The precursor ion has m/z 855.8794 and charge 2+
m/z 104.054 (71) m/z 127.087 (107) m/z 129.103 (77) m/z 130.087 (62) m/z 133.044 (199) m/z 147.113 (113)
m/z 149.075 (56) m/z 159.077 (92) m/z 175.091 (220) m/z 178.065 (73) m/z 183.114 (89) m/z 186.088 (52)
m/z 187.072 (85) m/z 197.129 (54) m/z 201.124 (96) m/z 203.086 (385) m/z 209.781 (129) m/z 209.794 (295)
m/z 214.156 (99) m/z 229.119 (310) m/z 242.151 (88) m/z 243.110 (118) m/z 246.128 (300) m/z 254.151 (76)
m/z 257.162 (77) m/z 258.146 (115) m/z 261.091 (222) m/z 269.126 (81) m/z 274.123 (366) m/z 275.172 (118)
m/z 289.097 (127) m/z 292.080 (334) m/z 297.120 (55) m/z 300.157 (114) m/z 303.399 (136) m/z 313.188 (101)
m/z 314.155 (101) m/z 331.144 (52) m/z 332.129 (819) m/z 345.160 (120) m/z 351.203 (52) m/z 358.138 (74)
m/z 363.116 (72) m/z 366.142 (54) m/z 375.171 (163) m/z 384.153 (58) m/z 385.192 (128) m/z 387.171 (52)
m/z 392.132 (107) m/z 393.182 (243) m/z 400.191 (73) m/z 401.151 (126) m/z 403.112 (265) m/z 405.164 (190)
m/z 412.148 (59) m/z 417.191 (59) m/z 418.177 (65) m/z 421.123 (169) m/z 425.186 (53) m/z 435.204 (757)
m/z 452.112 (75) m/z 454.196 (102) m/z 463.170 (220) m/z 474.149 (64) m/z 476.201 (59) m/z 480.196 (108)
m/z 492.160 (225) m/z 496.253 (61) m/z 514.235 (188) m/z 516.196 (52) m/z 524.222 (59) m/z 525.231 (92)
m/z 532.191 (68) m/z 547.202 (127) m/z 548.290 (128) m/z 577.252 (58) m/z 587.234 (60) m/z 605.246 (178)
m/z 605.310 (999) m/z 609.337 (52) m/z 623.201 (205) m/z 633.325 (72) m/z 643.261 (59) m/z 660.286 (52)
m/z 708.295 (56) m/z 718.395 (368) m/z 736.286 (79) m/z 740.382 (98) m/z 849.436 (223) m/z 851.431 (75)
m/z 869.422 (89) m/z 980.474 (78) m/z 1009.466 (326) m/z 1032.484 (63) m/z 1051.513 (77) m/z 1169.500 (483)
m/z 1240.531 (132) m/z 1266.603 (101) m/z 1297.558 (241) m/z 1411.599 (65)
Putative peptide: LDANGAC[Carbamidomethyl]C[Carbamidomethyl]MIGIC[Carbamidomethyl]QK (99%)
Mass error: +5.0 ppm
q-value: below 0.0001
Source protein: BcDNA.GH08312 (Sap-r, Q9Y125)
Position in protein: 347-361
Measured neutral mass: 1709.744 Da
Peak labels: {"147.11": "y1 +K", "275.17": "y2 +Q", "435.20": "y3 +C[Carbamidomethyl]", "548.29": "y4 +I", "605.31": "y5 +G", "718.40": "y6 +I", "849.44": "y7 +M", "1009.47": "y8 +C[Carbamidomethyl]", "1169.50": "y9 +C[Carbamidomethyl]", "1240.53": "y10 +A", "1297.56": "y11 +G", "1411.60": "y12 +N", "229.12": "b2 +LD", "300.16": "b3 +A", "129.10": "y1-H2O", "130.09": "y1-NH3", "257.16": "y2-H2O", "258.15": "y2-NH3", "417.19": "y3-H2O", "418.18": "y3-NH3", "454.20": "b5-NH3", "525.23": "b6-NH3", "201.12": "a2", "243.11": "ANG internal", "289.10": "GAC[Carbamidomethyl] internal", "331.14": "GIC[Carbamidomethyl] internal", "358.14": "DANG internal", "405.16": "C[Carbamidomethyl]MI internal", "452.11": "C[Carbamidomethyl]C[Carbamidomethyl]M internal", "104.05": "imm. M", "133.04": "imm. C(cam)"}
Likely also present: QLAMSQAEAFSAAQEK (2+, m/z 855.42): b2 242.15, b3 313.19, y6 633.33, y8 851.43, y9 980.47, y10 1051.51, y12 1266.60

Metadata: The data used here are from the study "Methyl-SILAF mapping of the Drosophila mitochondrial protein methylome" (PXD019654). organism=Drosophila melanogaster. Enzyme used for proteolysis: trypsin. The method of fragmentation was HCD.